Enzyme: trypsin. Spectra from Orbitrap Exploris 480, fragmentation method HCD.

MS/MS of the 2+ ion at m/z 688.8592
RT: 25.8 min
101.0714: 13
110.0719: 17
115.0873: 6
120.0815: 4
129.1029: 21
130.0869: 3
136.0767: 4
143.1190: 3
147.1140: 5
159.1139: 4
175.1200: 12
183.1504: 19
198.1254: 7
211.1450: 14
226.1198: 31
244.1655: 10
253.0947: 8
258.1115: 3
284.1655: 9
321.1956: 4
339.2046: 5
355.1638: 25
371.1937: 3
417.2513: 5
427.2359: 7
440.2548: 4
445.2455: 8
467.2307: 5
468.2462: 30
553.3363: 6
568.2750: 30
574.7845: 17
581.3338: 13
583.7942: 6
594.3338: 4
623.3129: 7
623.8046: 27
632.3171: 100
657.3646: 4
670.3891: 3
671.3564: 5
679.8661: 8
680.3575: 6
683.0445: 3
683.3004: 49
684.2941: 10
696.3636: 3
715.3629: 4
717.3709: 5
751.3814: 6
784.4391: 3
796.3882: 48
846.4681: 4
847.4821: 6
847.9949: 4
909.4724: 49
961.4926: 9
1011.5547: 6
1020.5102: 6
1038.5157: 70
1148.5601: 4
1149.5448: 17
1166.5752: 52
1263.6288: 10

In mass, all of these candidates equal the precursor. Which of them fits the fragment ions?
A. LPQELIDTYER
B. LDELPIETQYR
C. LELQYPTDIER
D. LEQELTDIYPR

A: LPQELIDTYER.

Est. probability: 99%
Explained peaks: 101.0714 (imm Q), 136.0767 (imm Y), 175.1200 (y1), 183.1504 (a2), 198.1254 (int(PQ-CO)), 211.1450 (b2), 226.1198 (int(PQ)), 258.1115 (int(QE)), 321.1956 (b3-H2O), 339.2046 (b3), 355.1638 (int(PQE)), 371.1937 (int(QEL)), 440.2548 (a4), 467.2307 (y3), 468.2462 (b4), 553.3363 (a5), 568.2750 (y4), 574.7845 (y9-H2O^2), 581.3338 (b5), 583.7942 (y9^2), 623.3129 (y10-H2O^2), 623.8046 (y10-NH3^2), 632.3171 (y10^2), 683.3004 (y5), 696.3636 (int(PQELID)), 796.3882 (y6), 909.4724 (y7), 1020.5102 (y8-H2O), 1038.5157 (y8), 1148.5601 (y9-H2O), 1149.5448 (y9-NH3), 1166.5752 (y9), 1263.6288 (y10)